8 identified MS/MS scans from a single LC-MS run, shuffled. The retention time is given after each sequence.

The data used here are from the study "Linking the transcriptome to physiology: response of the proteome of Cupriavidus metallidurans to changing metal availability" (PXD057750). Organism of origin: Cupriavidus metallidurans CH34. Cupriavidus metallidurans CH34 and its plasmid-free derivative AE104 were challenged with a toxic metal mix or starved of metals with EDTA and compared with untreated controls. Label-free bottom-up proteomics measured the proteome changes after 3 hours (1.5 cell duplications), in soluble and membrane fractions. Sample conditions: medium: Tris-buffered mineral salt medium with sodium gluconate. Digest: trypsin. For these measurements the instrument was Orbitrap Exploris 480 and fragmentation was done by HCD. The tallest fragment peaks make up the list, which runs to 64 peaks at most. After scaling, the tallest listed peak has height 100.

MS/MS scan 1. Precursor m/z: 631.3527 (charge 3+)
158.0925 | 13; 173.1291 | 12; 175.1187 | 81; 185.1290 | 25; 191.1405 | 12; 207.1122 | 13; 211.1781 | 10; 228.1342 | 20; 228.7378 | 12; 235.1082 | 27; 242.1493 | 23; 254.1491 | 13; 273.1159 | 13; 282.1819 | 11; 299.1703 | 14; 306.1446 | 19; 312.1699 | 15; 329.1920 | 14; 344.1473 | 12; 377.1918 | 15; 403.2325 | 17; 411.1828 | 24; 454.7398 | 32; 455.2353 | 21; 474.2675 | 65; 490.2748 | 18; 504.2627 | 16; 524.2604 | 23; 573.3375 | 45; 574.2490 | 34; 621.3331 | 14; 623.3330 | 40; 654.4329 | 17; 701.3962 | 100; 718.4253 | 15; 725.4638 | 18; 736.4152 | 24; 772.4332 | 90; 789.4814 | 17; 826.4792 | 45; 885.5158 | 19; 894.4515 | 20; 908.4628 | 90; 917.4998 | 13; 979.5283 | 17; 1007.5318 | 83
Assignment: IC(+57.02)HLVLGDVLAAGVALDR
Match confidence: almost certain
Identified fragments: 701.3962 (y7), 772.4332 (y8), 908.4628 (b8), 1007.5318 (b9), 175.1187 (y1), 474.2675 (y4), 573.3375 (y5), 623.3330 (b5), 454.7398 (b8++), 185.1290 (int(LA)), 411.1828 (b3), 736.4152 (b6), 524.2604 (b4), 228.1342 (int(AGV)), 885.5158 (y9), 403.2325 (y3), 504.2627 (b9++), 312.1699 (b5++), 299.1703 (int(AAGV)), 273.1159 (y2-NH3), 158.0925 (y1-NH3)
Elution time: 128.9 minutes

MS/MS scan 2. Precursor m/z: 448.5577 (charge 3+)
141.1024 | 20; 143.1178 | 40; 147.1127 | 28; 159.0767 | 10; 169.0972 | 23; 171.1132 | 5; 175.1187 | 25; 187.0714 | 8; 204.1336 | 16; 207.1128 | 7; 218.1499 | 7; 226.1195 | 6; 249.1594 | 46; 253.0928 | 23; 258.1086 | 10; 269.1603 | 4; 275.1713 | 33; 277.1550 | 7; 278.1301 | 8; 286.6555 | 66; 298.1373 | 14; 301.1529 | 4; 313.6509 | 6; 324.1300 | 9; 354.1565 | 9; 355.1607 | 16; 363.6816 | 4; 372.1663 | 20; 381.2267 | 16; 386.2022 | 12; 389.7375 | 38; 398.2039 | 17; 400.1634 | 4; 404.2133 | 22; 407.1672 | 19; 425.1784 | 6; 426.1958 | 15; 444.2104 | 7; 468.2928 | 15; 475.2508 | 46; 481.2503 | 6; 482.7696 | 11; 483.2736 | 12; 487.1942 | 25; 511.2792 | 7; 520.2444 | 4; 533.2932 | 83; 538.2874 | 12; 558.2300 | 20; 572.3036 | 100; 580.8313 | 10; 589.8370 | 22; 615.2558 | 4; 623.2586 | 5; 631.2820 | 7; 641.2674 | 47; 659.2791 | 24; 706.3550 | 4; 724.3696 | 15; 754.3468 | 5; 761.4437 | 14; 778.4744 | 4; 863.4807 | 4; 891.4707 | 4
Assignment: SFHDATLPAEGAK
Match confidence: almost certain
Identified fragments: 572.3036 (y6), 286.6555 (y6++), 641.2674 (b6-H2O), 475.2508 (y5), 275.1713 (y3), 147.1127 (y1), 487.1942 (b4), 659.2791 (b6), 253.0928 (int(HD)), 169.0972 (int(PA)), 404.2133 (y4), 141.1024 (int(PA-CO)), 372.1663 (b3), 558.2300 (b5), 355.1607 (int(PAEG)), 426.1958 (int(PAEGA)), 298.1373 (int(PAE)), 386.2022 (y4-H2O), 159.0767 (int(DA-CO)), 258.1086 (int(AEG)), 354.1565 (b3-H2O), 324.1300 (int(HDA)), 187.0714 (int(DA)), 207.1128 (a2), 218.1499 (y2), 631.2820 (a6), 425.1784 (int(HDAT)), 754.3468 (b7-H2O), 400.1634 (int(FHD))
Elution time: 36.0 minutes

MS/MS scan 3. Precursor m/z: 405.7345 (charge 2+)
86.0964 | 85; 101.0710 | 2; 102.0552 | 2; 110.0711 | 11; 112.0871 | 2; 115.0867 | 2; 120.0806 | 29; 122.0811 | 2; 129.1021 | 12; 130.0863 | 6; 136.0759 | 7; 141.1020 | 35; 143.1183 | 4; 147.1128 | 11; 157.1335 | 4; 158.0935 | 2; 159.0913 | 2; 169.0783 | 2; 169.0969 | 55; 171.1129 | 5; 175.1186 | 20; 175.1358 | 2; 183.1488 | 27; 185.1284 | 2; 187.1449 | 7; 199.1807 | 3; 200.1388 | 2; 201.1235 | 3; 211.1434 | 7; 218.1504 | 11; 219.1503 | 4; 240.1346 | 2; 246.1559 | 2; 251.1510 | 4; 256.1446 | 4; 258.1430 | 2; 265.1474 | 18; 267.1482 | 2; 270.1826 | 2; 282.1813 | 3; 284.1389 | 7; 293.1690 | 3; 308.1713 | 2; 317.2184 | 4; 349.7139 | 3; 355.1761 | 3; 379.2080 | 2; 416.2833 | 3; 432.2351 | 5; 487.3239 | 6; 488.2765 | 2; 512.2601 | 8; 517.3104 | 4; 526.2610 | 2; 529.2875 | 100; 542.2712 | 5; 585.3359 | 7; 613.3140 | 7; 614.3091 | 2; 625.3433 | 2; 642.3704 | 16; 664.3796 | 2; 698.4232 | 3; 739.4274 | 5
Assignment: APIPWAR
Match confidence: almost certain
Identified fragments: 529.2875 (y4), 86.0964 (Imm-L/I), 169.0969 (b2), 141.1020 (a2), 183.1488 (int(PI-CO)), 175.1186 (y1), 265.1474 (y4++), 642.3704 (y5), 512.2601 (y4-NH3), 211.1434 (int(PI)), 284.1389 (int(PW)), 739.4274 (y6), 432.2351 (y3), 256.1446 (int(PW-CO)), 355.1761 (int(PWA)), 282.1813 (b3), 158.0935 (y1-NH3), 246.1559 (y2), 159.0913 (Imm-W), 625.3433 (y5-NH3), 112.0871 (Imm-R-NH3)
Likely interfering peptide: LHGAYAIAVVAK/3 at m/z 404.91, with 147.1128 (y1), 218.1504 (y2), 251.1510 (b2), 308.1713 (b3), 317.2184 (y3), 379.2080 (b4), 416.2833 (y4), 487.3239 (y5), 542.2712 (b5)
Elution time: 57.0 minutes

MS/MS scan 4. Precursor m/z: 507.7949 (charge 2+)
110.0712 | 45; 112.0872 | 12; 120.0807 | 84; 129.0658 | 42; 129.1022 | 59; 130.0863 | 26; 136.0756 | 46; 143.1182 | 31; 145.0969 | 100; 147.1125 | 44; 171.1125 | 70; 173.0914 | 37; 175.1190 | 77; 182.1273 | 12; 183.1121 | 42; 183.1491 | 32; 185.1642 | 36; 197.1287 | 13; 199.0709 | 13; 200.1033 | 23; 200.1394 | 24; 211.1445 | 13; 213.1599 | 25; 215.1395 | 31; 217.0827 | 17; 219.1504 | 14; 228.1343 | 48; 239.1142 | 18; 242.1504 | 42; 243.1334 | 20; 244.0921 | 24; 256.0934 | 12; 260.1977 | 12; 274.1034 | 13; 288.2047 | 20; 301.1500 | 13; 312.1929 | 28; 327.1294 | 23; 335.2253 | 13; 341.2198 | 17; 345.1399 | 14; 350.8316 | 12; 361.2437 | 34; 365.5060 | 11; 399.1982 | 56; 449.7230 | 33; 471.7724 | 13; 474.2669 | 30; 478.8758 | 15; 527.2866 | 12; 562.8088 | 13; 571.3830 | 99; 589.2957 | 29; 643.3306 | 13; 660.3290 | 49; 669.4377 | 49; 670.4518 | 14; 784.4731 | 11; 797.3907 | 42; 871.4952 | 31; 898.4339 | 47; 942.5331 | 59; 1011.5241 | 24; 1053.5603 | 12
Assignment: AGDTVPITLK
Match confidence: almost certain
Identified fragments: 571.3830 (y5), 129.1022 (y1-H2O), 147.1125 (y1), 129.0658 (b2), 361.2437 (y3), 130.0863 (y1-NH3), 244.0921 (b3), 327.1294 (b4-H2O), 345.1399 (b4), 670.4518 (y6), 260.1977 (y2)
Likely interfering peptide: TAQVLLTHADLADR/3 at m/z 508.61, with 173.0914 (b2), 175.1190 (y1), 301.1500 (b3), 474.2669 (y4), 589.2957 (y5), 660.3290 (y6), 797.3907 (y7), 898.4339 (y8), 1011.5241 (y9)
Elution time: 60.9 minutes

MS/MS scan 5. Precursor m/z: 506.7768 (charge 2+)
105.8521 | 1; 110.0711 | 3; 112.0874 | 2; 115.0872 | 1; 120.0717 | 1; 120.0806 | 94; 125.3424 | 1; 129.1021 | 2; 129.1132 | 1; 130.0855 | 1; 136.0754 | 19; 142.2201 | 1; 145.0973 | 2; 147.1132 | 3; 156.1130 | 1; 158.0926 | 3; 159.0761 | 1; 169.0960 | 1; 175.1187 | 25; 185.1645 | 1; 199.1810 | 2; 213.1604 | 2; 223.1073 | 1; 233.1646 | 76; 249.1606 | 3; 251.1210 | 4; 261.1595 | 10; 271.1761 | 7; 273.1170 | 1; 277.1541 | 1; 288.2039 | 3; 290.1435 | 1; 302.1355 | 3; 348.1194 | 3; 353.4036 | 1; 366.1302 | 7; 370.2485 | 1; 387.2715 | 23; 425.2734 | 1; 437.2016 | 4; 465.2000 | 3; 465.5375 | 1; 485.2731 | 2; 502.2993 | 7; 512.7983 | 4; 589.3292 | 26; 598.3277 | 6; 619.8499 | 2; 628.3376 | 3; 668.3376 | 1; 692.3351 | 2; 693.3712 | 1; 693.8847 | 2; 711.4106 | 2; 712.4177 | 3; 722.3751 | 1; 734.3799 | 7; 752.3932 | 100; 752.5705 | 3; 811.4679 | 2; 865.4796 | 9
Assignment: FIYSDVLR
Match confidence: almost certain
Identified fragments: 752.3932 (y6), 120.0806 (Imm-F), 233.1646 (a2), 589.3292 (y5), 175.1187 (y1), 387.2715 (y3), 136.0754 (Imm-Y), 261.1595 (b2), 865.4796 (y7), 502.2993 (y4), 366.1302 (int(YSD)), 734.3799 (y6-H2O), 271.1761 (y2-NH3), 302.1355 (int(SDV)), 465.2000 (int(YSDV)), 158.0926 (y1-NH3), 348.1194 (int(YSD-H2O)), 288.2039 (y2), 249.1606 (int(IY-CO)), 112.0874 (Imm-R-NH3), 213.1604 (int(VL)), 485.2731 (y4-NH3), 185.1645 (int(VL-CO)), 129.1132 (Imm-R), 370.2485 (y3-NH3), 277.1541 (int(IY))
Elution time: 80.6 minutes

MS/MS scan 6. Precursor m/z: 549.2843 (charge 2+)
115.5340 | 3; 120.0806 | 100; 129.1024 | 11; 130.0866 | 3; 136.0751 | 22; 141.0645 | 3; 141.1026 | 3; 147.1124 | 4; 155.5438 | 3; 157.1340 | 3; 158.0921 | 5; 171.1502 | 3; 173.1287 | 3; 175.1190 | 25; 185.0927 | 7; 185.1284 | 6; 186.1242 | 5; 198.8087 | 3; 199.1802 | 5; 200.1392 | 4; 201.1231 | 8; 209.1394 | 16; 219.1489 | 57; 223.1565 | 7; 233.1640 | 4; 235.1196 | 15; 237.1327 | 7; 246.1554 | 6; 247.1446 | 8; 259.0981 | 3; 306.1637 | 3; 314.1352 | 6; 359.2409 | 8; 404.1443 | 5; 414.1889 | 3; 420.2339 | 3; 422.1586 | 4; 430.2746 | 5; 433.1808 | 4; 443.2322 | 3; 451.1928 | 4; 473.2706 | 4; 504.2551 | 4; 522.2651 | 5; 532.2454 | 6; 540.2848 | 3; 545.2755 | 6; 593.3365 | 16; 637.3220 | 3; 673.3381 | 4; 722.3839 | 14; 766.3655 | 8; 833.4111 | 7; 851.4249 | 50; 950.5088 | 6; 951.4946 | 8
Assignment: FVEEYALAR
Match confidence: almost certain
Identified fragments: 120.0806 (Imm-F), 219.1489 (a2), 851.4249 (y7), 175.1190 (y1), 136.0751 (Imm-Y), 593.3365 (y5), 722.3839 (y6), 247.1446 (b2), 359.2409 (y3), 833.4111 (y7-H2O), 185.1284 (int(AL)), 246.1554 (y2), 430.2746 (y4), 404.1443 (int(EEY-H2O)), 158.0921 (y1-NH3), 422.1586 (int(EEY)), 157.1340 (int(AL-CO)), 540.2848 (precursor-H2O++)
Elution time: 60.0 minutes

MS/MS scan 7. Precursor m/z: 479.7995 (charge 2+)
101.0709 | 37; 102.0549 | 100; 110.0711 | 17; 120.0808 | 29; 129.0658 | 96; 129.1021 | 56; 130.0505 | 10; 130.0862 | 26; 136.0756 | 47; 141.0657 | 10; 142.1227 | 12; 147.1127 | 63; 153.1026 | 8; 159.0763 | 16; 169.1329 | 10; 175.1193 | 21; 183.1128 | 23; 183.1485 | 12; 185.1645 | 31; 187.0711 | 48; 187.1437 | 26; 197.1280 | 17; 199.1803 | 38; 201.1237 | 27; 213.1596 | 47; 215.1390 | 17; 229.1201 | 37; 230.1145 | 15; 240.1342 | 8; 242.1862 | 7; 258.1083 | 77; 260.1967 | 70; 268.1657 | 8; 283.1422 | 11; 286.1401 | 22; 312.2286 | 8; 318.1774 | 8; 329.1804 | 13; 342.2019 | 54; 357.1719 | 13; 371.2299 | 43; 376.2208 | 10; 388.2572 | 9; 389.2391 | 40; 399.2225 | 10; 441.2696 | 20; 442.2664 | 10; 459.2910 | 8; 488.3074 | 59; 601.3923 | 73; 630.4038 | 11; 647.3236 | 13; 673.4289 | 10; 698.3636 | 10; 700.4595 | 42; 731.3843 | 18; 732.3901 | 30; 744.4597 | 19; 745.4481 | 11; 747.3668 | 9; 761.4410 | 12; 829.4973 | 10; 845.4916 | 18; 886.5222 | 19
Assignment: LTATLAAGLK
Match confidence: almost certain
Identified fragments: 260.1967 (y2), 147.1127 (y1), 129.1021 (y1-H2O), 371.2299 (y4-NH3), 187.1437 (a2), 130.0862 (y1-NH3), 744.4597 (y8), 215.1390 (b2), 197.1280 (b2-H2O), 673.4289 (y7), 442.2664 (y5-NH3), 388.2572 (y4), 459.2910 (y5), 268.1657 (b3-H2O), 242.1862 (y2-H2O)
Likely interfering peptide: AGEVLVEIK/2 at m/z 479.28, with 129.0658 (b2), 258.1083 (b3), 389.2391 (y3), 488.3074 (y4), 601.3923 (y5), 700.4595 (y6), 829.4973 (y7), 886.5222 (y8)
Elution time: 60.0 minutes

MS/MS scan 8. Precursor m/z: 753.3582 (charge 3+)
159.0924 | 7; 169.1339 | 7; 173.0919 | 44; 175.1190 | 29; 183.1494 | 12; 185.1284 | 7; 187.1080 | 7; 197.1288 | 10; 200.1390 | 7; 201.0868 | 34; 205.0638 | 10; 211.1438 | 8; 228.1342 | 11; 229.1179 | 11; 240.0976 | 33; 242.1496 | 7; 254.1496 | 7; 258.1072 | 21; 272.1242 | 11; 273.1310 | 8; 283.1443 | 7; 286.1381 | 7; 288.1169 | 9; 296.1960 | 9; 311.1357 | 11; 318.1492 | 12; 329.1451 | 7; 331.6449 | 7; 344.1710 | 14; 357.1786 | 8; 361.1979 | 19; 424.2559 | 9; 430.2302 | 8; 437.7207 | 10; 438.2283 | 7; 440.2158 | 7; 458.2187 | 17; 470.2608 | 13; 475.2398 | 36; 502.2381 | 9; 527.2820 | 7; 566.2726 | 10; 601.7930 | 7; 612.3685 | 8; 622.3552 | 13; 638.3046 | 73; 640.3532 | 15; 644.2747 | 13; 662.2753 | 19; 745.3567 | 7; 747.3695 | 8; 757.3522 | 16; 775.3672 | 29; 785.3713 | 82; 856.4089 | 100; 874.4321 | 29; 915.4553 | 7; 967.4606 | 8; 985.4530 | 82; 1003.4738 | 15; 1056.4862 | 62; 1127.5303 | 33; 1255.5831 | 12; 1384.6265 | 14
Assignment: TADGLGM(+15.99)LVEQAAEAFYNWR
Match confidence: almost certain
Identified fragments: 856.4089 (y6), 985.4530 (y7), 785.3713 (y5), 638.3046 (y4), 1056.4862 (y8), 173.0919 (b2), 475.2398 (y3), 201.0868 (int(AE)), 240.0976 (int(EQ-H2O)), 1127.5303 (y9), 775.3672 (b8), 175.1190 (y1), 874.4321 (b9), 258.1072 (int(EQ)), 361.1979 (y2), 662.2753 (b7), 458.2187 (b5), 757.3522 (b8-H2O), 1003.4738 (b10), 1384.6265 (y11), 344.1710 (y2-NH3), 644.2747 (b7-H2O), 470.2608 (int(LVEQ)), 1255.5831 (y10), 318.1492 (int(LGM(+15.99))), 228.1342 (int(GLG)), 272.1242 (int(AAE)), 229.1179 (int(VE)), 311.1357 (int(EQA-H2O)), 205.0638 (int(GM(+15.99))), 288.1169 (b3), 430.2302 (a5), 357.1786 (int(VEQ)), 747.3695 (a8), 329.1451 (int(EQA)), 286.1381 (int(DGL)), 440.2158 (b5-H2O), 159.0924 (Imm-W)
Elution time: 173.1 minutes